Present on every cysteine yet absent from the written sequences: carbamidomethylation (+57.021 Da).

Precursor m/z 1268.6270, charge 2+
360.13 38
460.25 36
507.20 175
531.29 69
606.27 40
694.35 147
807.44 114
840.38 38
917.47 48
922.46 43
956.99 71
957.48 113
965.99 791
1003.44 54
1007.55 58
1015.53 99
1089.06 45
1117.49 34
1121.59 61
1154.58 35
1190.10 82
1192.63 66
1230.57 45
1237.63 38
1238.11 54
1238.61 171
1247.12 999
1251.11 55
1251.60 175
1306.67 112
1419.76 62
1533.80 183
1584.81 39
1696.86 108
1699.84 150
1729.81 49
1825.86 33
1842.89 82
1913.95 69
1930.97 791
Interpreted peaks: -
Matches: none found
Precursor neutral mass: 2535.239 Da

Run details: The proteins underwent trypsin digestion. The spectra come from LTQ Orbitrap, and fragmentation was by CID.